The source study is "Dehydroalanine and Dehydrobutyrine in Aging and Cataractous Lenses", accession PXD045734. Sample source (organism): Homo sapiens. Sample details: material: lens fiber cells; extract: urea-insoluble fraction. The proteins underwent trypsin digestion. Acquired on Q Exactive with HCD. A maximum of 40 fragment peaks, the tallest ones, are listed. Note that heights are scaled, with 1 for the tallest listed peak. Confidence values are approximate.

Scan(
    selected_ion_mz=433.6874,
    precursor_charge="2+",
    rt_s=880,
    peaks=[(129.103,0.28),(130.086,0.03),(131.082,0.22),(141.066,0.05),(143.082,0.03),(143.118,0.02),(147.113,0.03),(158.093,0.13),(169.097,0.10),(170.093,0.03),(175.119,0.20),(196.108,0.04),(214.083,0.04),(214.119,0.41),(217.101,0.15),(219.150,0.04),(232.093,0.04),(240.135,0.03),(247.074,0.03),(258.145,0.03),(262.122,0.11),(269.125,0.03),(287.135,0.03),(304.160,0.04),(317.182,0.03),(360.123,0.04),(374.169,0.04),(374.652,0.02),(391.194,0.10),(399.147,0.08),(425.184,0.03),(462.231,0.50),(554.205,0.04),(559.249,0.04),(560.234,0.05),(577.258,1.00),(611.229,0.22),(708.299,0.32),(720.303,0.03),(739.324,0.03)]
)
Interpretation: [Carbamidomethyl]-TMDASER (0.90)
Elemental formula: C32H55N11O15S
Theoretical neutral mass: 865.3600 Da
Source protein: Aldehyde dehydrogenase 1A1 (ALDH1A1, P00352)
Protein positions: 79-85
Organism: Homo sapiens
Neutral mass: 865.360 Da
Ions assigned: {"131.082": "a1", "158.093": "y1-NH3", "175.119": "y1", "247.074": "int MD", "262.122": "a2", "287.135": "y2-NH3", "304.160": "y2", "374.169": "y3-NH3", "391.194": "y3", "462.231": "y4", "559.249": "y5-H2O", "560.234": "y5-NH3", "577.258": "y5", "708.299": "y6"}